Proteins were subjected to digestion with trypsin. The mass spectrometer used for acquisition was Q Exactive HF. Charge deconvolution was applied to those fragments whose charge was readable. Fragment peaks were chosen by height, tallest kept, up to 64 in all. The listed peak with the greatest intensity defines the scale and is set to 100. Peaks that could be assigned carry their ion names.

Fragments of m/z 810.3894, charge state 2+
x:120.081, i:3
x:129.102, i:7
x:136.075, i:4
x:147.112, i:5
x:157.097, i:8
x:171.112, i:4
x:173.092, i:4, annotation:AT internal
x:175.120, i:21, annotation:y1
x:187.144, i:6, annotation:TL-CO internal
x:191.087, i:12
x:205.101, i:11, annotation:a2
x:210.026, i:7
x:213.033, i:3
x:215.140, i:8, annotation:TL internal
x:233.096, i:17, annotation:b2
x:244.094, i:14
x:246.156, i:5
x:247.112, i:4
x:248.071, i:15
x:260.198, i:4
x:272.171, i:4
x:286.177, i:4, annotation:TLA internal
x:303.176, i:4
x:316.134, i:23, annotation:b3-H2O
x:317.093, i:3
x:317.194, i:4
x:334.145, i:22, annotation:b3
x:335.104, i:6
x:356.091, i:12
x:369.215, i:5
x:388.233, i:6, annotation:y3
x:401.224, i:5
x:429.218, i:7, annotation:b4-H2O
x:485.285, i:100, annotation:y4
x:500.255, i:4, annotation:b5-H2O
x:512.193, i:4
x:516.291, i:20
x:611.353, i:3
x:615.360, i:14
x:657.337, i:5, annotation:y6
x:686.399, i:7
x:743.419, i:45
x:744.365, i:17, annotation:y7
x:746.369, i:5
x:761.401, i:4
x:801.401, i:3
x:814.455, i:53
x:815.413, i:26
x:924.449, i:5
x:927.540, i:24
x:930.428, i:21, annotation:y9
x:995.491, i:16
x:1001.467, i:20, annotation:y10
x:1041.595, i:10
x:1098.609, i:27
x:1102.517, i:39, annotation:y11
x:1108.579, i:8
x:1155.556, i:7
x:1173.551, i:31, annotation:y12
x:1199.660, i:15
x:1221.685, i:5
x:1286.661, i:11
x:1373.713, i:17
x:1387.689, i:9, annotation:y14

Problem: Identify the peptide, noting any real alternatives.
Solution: TMTLATADASGDPNVR
Confidence: very strong

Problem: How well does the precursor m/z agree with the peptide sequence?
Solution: That is an error of +1.3 ppm, since the calculated m/z is 810.3883.

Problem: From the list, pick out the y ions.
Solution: y1, y3, y4, y6, y7, y9, y10, y11, y12 and y14.

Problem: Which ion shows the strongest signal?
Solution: The peak at m/z 485.285 is assigned to y4, which represents the last 4 residues (PNVR), charge 1+.